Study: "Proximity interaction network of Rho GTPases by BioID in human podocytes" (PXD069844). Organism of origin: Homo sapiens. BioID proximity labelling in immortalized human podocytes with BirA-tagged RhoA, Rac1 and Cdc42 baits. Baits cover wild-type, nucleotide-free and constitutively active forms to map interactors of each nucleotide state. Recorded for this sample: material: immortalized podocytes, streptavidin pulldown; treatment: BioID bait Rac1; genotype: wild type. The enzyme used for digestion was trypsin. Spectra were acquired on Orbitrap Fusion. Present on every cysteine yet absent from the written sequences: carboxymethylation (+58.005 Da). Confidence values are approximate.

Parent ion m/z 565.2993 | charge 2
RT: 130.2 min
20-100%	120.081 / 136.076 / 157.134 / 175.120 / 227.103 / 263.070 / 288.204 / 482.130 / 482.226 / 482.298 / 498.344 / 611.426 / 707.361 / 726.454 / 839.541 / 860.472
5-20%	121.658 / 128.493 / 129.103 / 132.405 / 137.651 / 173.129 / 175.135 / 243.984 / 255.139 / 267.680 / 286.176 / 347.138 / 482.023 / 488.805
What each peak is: 175.120 y1 | 288.204 y2 | 498.344 y4 | 611.426 y5 | 726.454 y6 | 839.541 y7 | 263.070 a2
First choice: ECLDLPLLR
Confidence in the match: 99%
Mods: only the fixed ones | Molecular formula: C49H84N12O16S | Calculated monoisotopic mass: 1128.5849 Da | Bond coverage: 6 of 8 | Species: Homo sapiens | Neutral mass: 1128.584 Da